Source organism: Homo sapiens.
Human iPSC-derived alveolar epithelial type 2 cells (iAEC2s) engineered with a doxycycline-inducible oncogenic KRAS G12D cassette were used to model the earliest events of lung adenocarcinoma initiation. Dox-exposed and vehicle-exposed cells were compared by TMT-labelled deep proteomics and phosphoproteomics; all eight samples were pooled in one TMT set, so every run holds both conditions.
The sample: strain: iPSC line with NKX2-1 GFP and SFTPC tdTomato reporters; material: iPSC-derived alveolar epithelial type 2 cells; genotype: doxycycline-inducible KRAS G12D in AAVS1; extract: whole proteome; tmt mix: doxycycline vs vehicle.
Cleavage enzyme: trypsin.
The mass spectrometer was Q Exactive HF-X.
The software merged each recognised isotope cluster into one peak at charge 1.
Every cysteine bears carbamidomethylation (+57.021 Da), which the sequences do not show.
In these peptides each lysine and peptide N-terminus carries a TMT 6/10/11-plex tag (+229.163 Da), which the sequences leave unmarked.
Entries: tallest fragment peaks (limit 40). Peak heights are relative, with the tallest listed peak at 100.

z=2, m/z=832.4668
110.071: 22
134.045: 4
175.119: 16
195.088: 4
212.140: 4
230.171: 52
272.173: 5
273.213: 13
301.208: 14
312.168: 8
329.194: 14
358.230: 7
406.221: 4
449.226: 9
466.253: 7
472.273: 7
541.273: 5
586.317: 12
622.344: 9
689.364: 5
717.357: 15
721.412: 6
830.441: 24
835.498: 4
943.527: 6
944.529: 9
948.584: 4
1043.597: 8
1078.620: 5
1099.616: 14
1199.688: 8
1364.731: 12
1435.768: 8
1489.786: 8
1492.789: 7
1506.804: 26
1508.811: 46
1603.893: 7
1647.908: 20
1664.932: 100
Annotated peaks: 175.119 y1, 272.173 y2, 329.194 y3, 466.253 y4, 622.344 y6, 721.412 y7, 1078.620 y10, 301.208 b1, 358.230 b2, 472.273 b3, 586.317 b4, 717.357 b5, 830.441 b6, 943.527 b7, 1099.616 b9, 312.168 y3-NH3, 449.226 y4-NH3, 273.213 a1, 689.364 a5, 110.071 immonium H, 230.171 whole tag
Best hit: AGNNMLLVGVHGPR
Chance of being right: 0.99
Modifications: only the fixed ones | Chemical formula: C69[13C]4H123N22[15N]O19S | Calculated monoisotopic mass: 1662.9191 Da | Precursor mass error: -0.0 ppm | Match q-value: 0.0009 | Protein: Filamin-A (FLNA, P21333) | Protein's organism: Homo sapiens | Precursor neutral mass: 1662.919 Da